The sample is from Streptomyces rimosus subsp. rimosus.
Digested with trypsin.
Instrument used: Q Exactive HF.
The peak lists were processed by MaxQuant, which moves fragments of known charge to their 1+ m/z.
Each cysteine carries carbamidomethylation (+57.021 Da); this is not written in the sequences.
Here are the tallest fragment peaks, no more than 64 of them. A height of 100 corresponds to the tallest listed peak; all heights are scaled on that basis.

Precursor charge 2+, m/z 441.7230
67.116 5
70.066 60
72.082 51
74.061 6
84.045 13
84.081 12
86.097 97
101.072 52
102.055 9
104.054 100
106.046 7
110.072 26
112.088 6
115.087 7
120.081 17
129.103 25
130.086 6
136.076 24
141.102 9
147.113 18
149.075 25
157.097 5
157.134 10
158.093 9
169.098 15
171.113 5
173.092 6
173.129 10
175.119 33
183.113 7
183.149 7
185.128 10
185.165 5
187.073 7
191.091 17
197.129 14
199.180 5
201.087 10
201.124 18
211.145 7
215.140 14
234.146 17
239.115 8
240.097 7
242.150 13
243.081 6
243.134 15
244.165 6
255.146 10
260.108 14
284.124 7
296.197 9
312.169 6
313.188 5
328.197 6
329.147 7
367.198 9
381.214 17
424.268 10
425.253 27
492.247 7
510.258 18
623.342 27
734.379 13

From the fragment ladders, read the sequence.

At charge 2+, a precursor m/z of 441.7230 gives a neutral mass of 881.431 Da.

y-ion series, C-terminus onward, starting at 19.018 (water plus a proton):
y1 147.113: +128.095 = K
y2 234.146: +87.033 = S
y3 381.214: +147.068 = F
y4 510.258: +129.044 = E
y5 623.342: +113.084 = L/I
Step from the last y ion to MH+: 259.10 = possibly C(+57.02) + V, or M + Q

Partial sequence: (259.10 Da)LEFSK. Mass does not tell L from I, so L stands for either.

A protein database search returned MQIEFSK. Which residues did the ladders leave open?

Gap 259.10 -> MQ (259.099)
Peptide mass: 881.432 Da (calculated).

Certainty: confident
Explained peaks:
imm. E-H2O	84.045
imm. K-NH3	84.081
imm. L/I	86.097
imm. Q	101.072
imm. E	102.055
imm. M	104.054
imm. F	120.081
y1-H2O	129.103
y1-NH3	130.086
y1	147.113
y2	234.146
b2-NH3	243.081
b2	260.108
y6-H2O++	367.198
y3	381.214
y4-H2O	492.247
y4	510.258
y5	623.342
y6-NH3	734.379